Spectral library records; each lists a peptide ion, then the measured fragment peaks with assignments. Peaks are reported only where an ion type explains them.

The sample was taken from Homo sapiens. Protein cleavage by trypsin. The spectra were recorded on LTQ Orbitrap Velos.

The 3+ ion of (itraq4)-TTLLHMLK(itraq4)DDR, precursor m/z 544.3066
110.070=37 (Imm-H)
145.107=10 (tag ion)
158.091=5 (y1-NH3)
175.118=73 (y1)
187.143=3 (int. TL-CO)
215.138=3 (int. TL)
218.160=12 (a1)
246.154=23 (b1)
251.149=4 (int. LH)
273.117=6 (y2-NH3)
290.144=100 (y2)
347.202=10 (b2)
355.717=19 (b5 2+)
395.730=5 (y5 2+)
405.170=5 (y3)
432.291=11 (a3)
442.275=5 (b3-H2O)
460.285=37 (b3)
461.249=11 (y6 2+)
501.311=5 (int. LK(itraq4)D)
529.777=23 (y7 2+)
538.302=8 (precursor-H2O 3+)
573.368=36 (b4)
586.318=12 (y8 2+)
613.880=3 (b8 2+)
616.337=6 (int. LK(itraq4)DD)
632.352=10 (int. MLK(itraq4)D)
642.860=6 (y9 2+)
671.389=19 (b9 2+)
677.363=10 (y4)
682.433=4 (a5)
693.384=11 (y10 2+)
710.426=8 (b5)
728.905=9 (b10 2+)
790.447=19 (y5)
921.487=18 (y6)
1058.545=5 (y7)
Est. probability: 99%